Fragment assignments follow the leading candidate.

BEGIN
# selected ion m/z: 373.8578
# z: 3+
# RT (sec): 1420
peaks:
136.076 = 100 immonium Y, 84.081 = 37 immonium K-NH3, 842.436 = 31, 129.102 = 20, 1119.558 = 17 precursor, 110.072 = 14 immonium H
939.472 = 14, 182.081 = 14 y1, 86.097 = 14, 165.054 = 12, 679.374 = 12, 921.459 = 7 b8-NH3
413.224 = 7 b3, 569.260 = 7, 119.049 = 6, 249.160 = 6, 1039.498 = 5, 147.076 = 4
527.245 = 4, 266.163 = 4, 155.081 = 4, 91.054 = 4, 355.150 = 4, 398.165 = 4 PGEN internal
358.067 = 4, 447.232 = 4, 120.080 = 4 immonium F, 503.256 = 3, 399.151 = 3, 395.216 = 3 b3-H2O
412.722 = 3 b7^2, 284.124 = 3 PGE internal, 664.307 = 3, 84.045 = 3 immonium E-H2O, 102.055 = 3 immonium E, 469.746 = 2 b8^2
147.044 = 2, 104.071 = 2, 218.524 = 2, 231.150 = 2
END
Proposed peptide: KFHKPGENY
P(correct): 90%
Close rivals: none in contention
Calculated monoisotopic mass: 1118.5509 Da | Precursor mass error: +0.6 ppm | Cleavages seen: 3 of 8 | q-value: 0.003 | Protein: Glutamine--tRNA ligase (QARS1, P47897) | Order not shown by the fragments: K1-H3, K4-E7

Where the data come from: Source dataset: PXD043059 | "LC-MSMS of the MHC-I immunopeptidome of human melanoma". Sample from Homo sapiens. Conditions of this sample: extract: MHC class I immunoprecipitated peptides. Protease digestion: not performed. Instrument: orbitrap.